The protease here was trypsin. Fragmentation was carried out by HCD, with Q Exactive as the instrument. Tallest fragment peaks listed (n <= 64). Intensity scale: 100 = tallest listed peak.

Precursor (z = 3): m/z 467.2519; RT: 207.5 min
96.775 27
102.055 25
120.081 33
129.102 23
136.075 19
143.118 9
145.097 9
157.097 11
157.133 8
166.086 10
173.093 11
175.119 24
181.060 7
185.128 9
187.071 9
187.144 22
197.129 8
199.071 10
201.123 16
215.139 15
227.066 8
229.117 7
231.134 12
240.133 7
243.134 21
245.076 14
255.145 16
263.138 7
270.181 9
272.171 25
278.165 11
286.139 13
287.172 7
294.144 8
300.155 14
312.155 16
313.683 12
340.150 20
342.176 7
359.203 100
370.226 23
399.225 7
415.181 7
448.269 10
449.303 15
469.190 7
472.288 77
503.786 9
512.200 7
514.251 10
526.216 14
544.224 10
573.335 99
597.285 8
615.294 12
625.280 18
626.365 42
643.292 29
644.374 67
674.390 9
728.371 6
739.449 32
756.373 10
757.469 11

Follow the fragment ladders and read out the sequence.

The uncharged mass of the precursor at m/z 467.2519 (3+) is 1398.734 Da.

y series, reading in from the C-terminus, initial value water plus a proton (19.018):
y1 175.119: +156.101 = R
y2 272.171: +97.052 = P
y3 359.203: +87.032 = S
y4 472.288: +113.085 = L/I
y5 573.335: +101.047 = T
y6 644.374: +71.039 = A
What remains between the final y ion and the whole peptide (MH+)? 755.37 = a gap that this step does not resolve

b ions, from the N-terminus, starting at a proton (1.007):
b2 245.076: +244.069 = a gap that fits D + E, or M(+15.99) + P (order open)
b? 544.224: +299.148 = a gap that fits L/I + W (order open)
b? 643.292: +99.068 = V
b? 756.373: +113.081 = L/I

These singly charged ions give only part of the sequence: {244.069}{299.148}VLATLSPR. Each L may be isoleucine.

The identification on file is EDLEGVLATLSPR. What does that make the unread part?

Gap 244.069 -> ED (244.070)
Gap 299.148 -> LEG (299.148)
Whole peptide: calculated 1398.735 Da, measured 1398.734.

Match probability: 0.99
Fragment matches:
175.119 y1
272.171 y2
359.203 y3
472.288 y4
573.335 y5
287.172 y5 2+
644.374 y6
245.076 b2
544.224 b5
643.292 b6
756.373 b7
255.145 y2-NH3
342.176 y3-NH3
278.165 y5-H2O 2+
626.365 y6-H2O
313.683 y6-H2O 2+
739.449 y7-H2O
370.226 y7-H2O 2+
448.269 y9-H2O 2+
227.066 b2-H2O
340.150 b3-H2O
469.190 b4-H2O
526.216 b5-H2O
625.280 b6-H2O
102.055 a1
615.294 a6
129.102 int(GV-CO)
145.097 int(AT-CO)
157.097 int(GV)
157.133 int(LA-CO)
173.093 int(AT)
185.128 int(LA)
187.071 int(EG)
187.144 int(TL-CO)
197.129 int(TL-H2O)
201.123 int(LS)
215.139 int(TL)
229.117 int(DL)
243.134 int(LE)
270.181 int(GVL)
286.139 int(EGV)
300.155 int(LEG)
399.225 int(LEGV)
415.181 int(DLEG)